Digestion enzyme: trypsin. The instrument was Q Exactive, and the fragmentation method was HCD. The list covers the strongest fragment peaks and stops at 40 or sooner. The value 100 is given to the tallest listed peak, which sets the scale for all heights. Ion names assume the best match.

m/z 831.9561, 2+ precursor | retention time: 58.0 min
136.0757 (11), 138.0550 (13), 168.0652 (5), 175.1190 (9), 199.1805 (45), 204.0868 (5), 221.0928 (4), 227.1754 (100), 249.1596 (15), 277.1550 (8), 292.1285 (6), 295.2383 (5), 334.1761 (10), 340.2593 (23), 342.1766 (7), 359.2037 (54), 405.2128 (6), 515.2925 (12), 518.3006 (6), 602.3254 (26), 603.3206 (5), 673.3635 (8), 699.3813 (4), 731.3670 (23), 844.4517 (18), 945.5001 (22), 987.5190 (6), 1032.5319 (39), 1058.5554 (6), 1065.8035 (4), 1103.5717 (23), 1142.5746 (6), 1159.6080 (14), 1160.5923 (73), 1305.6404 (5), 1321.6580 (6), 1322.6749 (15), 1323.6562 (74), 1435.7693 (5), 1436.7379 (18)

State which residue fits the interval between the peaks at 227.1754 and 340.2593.
With a residue mass of 113.0841, leucine or isoleucine (L/I) matches the gap of 113.0839.

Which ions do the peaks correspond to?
{"immonium Y": 136.0757, "y1": 175.1190, "a2": 199.1805, "b2": 227.1754, "internal IY-CO": 249.1596, "internal IY": 277.1550, "b3": 340.2593, "y3-NH3": 342.1766, "y3": 359.2037, "y5": 515.2925, "y6": 602.3254, "y7": 731.3670, "y8": 844.4517, "y12-H2O": 1142.5746, "y12": 1160.5923, "y13-H2O": 1305.6404, "y13": 1323.6562, "y14": 1436.7379}

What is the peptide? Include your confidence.
1. LLIYAASSLQ[+0.9840]SGVPSR, 99%

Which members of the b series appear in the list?
b2 and b3.

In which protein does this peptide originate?
Immunoglobulin kappa variable 1D-12 (IGKV1D-12, P01611), residues 68 to 83; the same sequence is also encoded elsewhere (other genes: 3).